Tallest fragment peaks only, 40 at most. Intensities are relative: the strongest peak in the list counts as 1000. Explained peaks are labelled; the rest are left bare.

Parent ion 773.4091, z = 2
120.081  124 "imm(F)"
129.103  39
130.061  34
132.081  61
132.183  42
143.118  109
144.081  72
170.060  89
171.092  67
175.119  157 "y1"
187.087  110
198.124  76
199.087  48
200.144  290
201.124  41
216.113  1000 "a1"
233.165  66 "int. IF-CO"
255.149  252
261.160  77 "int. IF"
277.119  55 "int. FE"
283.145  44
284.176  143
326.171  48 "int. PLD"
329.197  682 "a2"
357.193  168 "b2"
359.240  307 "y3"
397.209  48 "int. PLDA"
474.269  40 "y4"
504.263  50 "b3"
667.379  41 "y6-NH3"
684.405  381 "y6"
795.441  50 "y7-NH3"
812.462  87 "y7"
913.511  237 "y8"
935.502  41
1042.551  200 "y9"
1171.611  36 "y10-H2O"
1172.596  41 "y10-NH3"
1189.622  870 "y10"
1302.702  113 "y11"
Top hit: [+57.0215]-WIFETQPLDAIR
Est. probability: 65%
Neutral mass: 1544.804 Da

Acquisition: organism=Sus scrofa domesticus. Conditions of this sample: material: decellularized heart extracellular matrix hydrogel. The protease here was trypsin. Instrument: Q Exactive HF; fragmentation: HCD.